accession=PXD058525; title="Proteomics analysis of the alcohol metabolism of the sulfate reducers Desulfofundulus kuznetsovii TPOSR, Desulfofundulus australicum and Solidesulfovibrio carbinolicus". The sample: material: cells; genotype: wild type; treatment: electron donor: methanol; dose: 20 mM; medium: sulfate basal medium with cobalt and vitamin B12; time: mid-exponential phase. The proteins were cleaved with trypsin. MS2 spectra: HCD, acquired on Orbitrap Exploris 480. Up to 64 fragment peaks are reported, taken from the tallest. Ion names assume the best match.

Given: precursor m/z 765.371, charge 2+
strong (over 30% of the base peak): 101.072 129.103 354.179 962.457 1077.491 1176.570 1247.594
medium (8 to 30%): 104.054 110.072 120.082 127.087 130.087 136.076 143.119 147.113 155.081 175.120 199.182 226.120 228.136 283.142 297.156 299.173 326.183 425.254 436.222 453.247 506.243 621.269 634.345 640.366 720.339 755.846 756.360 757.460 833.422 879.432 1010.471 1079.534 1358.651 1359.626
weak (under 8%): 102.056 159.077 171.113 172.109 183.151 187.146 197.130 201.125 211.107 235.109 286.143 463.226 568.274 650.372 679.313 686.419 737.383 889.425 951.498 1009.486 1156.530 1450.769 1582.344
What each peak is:
m/z 175.120: y1
m/z 506.243: y4
m/z 621.269: y5
m/z 720.339: y6
m/z 833.422: y7
m/z 962.457: y8
m/z 1077.491: y9
m/z 1176.570: y10
m/z 1247.594: y11
m/z 155.081: b2
m/z 283.142: b3
m/z 354.179: b4
m/z 453.247: b5
m/z 568.274: b6
m/z 436.222: b5-NH3
m/z 679.313: b7-H2O
m/z 127.087: a2
m/z 326.183: a4
m/z 425.254: a5
m/z 756.360: precursor-H2O^2
m/z 143.119: internal AV-CO
m/z 171.113: internal AV
m/z 226.120: internal PQ
m/z 286.143: internal AVD
m/z 297.156: internal PQA
m/z 299.173: internal QAV
m/z 101.072: Imm-Q
m/z 102.056: Imm-E
m/z 104.054: Imm-M
Peptide: GPQAVDEIVDAMER 0.99
Mods: none
Intensity explained: 64%
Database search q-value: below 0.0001
Precursor neutral mass: 1528.727 Da
Residues whose order the peaks leave open: G1-P2, A11-E13